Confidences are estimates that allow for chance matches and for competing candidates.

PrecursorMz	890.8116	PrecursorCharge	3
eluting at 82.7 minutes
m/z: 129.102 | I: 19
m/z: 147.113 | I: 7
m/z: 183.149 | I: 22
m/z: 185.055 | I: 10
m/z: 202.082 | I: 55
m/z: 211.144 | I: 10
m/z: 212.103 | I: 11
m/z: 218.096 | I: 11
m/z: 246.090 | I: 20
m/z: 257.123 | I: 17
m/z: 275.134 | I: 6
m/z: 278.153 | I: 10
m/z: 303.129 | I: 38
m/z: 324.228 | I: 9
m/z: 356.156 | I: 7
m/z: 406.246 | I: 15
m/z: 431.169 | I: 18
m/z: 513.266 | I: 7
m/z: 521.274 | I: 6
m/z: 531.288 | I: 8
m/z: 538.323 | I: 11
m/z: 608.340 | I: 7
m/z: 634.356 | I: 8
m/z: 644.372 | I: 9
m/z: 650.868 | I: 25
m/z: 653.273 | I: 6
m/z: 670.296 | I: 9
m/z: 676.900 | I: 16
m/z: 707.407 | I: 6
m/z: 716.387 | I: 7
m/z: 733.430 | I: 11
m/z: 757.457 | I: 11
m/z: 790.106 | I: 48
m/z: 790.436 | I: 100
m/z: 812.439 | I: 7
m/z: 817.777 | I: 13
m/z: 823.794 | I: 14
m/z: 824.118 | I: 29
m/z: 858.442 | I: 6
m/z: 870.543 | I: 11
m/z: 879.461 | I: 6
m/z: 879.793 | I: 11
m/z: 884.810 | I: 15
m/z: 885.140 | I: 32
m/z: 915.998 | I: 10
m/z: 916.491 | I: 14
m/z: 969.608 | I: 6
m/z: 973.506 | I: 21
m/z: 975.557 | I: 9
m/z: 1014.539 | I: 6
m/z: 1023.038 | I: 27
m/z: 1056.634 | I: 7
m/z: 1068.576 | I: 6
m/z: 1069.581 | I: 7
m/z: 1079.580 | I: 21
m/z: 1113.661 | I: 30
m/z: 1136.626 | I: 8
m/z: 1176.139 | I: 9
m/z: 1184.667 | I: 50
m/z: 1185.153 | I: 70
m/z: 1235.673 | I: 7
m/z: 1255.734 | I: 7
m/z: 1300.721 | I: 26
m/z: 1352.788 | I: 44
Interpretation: SNTPILVDGKDVMPEVNKVLDKMK
Match confidence: confident
Not ruled out: n/a
Elemental formula: C116H200N30O37S2
Monoisotopic mass: 2669.4132 Da
Intensity explained: 57%
Bond coverage: 15 of 23
Precursor neutral mass: 2669.413 Da
Labelled peaks: y1-H2O (129.102) | y1 (147.113) | internal PI-CO (183.149) | b2-NH3 (185.055) | b2 (202.082) | internal PI (211.144) | a3 (275.134) | y2 (278.153) | b3 (303.129) | internal PIL (324.228) | y3 (406.246) | b5 (513.266) | y4 (521.274) | internal PILVD (538.323) | b6-H2O (608.340) | y5 (634.356) | y11++ (650.868) | b7-H2O (707.407) | y12++ (716.387) | y6 (733.430) | y21+++ (790.106) | y21+++ iso1 (790.436) | b9-H2O (879.461) | p-H2O+++ (884.810) | p-NH3+++ (885.140) | y16++ (915.998) | y17++ (973.506) | y8 (975.557) | y18-NH3++ (1014.539) | y18++ (1023.038) | y9-H2O (1056.634) | y19++ (1079.580) | y21-NH3++ (1176.139) | y11 (1300.721)

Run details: In terms of species, the sample is from Homo sapiens. Experimental condition: clinical group: acute myeloid leukemia; method: Q Exactive LC-MS/MS. Proteolysis was carried out with trypsin. Note that fragmentation was by HCD.